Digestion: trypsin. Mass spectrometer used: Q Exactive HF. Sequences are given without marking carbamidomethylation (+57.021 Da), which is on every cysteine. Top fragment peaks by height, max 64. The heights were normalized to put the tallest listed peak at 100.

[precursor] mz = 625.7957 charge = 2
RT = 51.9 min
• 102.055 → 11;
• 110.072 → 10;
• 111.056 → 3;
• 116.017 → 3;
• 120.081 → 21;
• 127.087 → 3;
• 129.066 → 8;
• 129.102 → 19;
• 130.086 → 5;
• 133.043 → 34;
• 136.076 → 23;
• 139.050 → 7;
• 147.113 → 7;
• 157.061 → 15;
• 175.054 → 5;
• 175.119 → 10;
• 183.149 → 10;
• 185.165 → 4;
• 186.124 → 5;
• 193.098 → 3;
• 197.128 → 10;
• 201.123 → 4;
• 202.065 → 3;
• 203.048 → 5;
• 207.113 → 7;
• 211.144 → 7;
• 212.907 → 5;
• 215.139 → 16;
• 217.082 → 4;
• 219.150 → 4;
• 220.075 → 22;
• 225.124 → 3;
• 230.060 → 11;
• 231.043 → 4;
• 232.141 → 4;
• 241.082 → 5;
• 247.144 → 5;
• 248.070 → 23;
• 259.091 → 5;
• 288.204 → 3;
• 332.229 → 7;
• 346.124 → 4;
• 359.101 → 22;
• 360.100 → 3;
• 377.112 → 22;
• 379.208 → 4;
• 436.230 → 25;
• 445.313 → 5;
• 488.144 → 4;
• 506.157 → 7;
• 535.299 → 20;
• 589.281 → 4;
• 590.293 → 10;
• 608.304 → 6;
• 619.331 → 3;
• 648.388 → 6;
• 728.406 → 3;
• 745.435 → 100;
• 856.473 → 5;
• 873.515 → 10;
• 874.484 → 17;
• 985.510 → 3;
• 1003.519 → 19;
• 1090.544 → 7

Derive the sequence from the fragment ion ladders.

The precursor at m/z 625.7957 with charge 2+ has a neutral mass of 1249.577 Da.

Beginning at water plus a proton (19.018), read the y ions from the C-terminus:
y1 175.119: +156.101 = R
y2 232.141: +57.022 = G
y3 379.208: +147.067 = F
y4 436.230: +57.022 = G
y5 535.299: +99.069 = V
y6 648.388: +113.089 = L/I
y7 745.435: +97.047 = P
y8 874.484: +129.049 = E
y9 1003.519: +129.035 = E
y10 1090.544: +87.025 = S
The last y ion falls 160.04 short of MH+, which corresponds to C(+57.02)

From a start of one proton (1.007), the b ions read from the N-terminal end:
b2 248.070: +247.063 = tentatively C(+57.02) + S, order unknown
b3 377.112: +129.042 = E
b4 506.157: +129.045 = E

The sequence assigned to this spectrum is CSEEPIVGFGR, and its computed mass is 1249.576 Da. The masses do not tell L from I, so that choice is not read from the ladders.

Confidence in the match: very high
Annotation: E immonium at 102.055, F immonium at 120.081, a1 at 133.043, y1 at 175.119, int(PI-CO) at 183.149, int(PI) at 211.144, int(SE) at 217.082, a2 at 220.075, b2-H2O at 230.060, y2 at 232.141, int(EE-H2O) at 241.082, b2 at 248.070, int(EE) at 259.091, int(SEE) at 346.124, b3-H2O at 359.101, b3 at 377.112, y3 at 379.208, y4 at 436.230, b4-H2O at 488.144, b4 at 506.157, y5 at 535.299, y6 at 648.388, y7-NH3 at 728.406, y7 at 745.435, y8-H2O at 856.473, y8 at 874.484, y9-H2O at 985.510, y9 at 1003.519, y10 at 1090.544